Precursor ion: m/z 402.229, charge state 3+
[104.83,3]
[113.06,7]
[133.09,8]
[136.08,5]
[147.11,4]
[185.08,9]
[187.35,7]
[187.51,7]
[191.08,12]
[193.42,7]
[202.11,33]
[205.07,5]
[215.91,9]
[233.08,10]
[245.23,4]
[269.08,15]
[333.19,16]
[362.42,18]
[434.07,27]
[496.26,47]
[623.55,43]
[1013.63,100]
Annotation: Y immonium = 136.08 | y1 = 147.11 | y2 = 333.19 | y3 = 496.26
Proposed peptide: TPLANLVYWK, 90%
Modified residues: none; Calculated monoisotopic mass: 1203.6652 Da; Cleavages seen: 3 of 9; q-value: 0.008; From protein: Photosystem I P700 chlorophyll a apoprotein A2 (psaB, P09144); Protein positions: 686-695; Organism: Chlamydomonas reinhardtii; Residues the ladder does not order: T1-V7

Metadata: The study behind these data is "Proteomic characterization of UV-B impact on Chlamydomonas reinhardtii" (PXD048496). The sample was obtained from Chlamydomonas reinhardtii. Sample details: material: cells, membrane-enriched pellet; treatment: UV-B; time: 16 h; medium: High Salt Medium. Proteins were digested with trypsin. Analysis was carried out on Q Exactive HF.